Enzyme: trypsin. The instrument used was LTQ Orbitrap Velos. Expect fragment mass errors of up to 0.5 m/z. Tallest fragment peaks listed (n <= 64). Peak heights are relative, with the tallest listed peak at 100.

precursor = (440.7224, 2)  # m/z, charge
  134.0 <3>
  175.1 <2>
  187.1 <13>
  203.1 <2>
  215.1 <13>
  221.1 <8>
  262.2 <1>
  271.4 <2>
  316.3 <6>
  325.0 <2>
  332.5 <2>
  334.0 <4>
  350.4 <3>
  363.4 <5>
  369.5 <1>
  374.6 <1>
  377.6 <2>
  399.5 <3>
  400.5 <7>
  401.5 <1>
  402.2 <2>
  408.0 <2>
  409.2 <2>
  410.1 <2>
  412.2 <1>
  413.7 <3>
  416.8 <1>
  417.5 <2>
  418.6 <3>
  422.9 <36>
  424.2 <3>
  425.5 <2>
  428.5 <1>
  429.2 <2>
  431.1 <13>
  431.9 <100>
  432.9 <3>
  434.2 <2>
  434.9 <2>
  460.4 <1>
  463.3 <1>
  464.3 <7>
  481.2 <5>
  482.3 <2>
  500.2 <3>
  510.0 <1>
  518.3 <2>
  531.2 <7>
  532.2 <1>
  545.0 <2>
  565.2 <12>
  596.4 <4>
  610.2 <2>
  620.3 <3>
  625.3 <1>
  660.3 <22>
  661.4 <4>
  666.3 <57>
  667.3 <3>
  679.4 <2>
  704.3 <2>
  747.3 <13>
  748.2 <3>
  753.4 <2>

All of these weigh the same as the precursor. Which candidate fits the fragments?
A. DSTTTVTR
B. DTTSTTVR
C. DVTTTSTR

(C)
The number of matched b and y ions is 2 for A, 2 for B and 10 for C.

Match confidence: 0.98
Fragment matches: 187.1: a2, 215.1: b2, 316.3: b3, 363.4: y3, 431.9: parent-18^2+, 464.3: y4, 500.2: b5-18, 565.2: y5, 666.3: y6, 667.3: y6 iso1